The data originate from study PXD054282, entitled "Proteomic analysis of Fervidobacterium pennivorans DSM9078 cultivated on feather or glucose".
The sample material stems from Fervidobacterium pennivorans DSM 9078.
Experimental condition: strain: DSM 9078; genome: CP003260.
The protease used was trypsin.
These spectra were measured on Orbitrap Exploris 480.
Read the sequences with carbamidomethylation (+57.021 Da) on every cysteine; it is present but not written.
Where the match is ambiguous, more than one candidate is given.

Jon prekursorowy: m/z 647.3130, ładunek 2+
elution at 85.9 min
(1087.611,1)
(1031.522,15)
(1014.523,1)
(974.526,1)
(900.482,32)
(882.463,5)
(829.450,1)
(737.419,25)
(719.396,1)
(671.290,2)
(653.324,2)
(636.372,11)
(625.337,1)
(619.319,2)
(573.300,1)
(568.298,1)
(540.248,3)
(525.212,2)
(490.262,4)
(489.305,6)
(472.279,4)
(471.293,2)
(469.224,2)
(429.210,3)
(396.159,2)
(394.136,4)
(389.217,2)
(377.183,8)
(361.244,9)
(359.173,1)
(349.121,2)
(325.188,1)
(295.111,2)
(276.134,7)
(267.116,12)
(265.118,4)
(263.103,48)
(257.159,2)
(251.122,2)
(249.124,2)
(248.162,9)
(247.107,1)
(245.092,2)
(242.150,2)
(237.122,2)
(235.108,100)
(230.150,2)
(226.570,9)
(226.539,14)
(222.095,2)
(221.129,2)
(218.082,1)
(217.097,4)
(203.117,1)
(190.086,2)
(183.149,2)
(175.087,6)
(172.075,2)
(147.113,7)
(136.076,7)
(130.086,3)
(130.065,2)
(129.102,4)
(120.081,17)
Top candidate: DFMYTFQLTK (99%)
Modifications: none | Formula: C61H88N12O17S | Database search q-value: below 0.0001 | Protein match: ABC-type dipeptide transport system, periplasmic component (Ferpe_0409, H9UAK6) | Protein positions: 107-116 | Species: Fervidobacterium pennivorans | Measured neutral mass: 1292.611 Da | Residues the ladder does not order: D1-F2
Peak identities: y1 at 147.113 | y2 at 248.162 | y3 at 361.244 | y4 at 489.305 | y5 at 636.372 | y6 at 737.419 | y7 at 900.482 | y8 at 1031.522 | b2 at 263.103 | y1-18 at 129.102 | y1-17 at 130.086 | y2-18 at 230.150 | y4-18 at 471.293 | y4-17 at 472.279 | b2-18 at 245.092 | a2 at 235.108 | TF-28 internal at 221.129 | YT-28 internal at 237.122 | QL internal at 242.150 | YT-18 internal at 247.107 | TF internal at 249.124 | YT internal at 265.118 | MY-28 internal at 267.116 | FQ internal at 276.134 | MY internal at 295.111 | TFQ-18 internal at 359.173 | TFQ internal at 377.183 | FQL internal at 389.217 | MYT internal at 396.159 | TFQL internal at 490.262 | YTFQ internal at 540.248 | immonium F at 120.081 | immonium Y at 136.076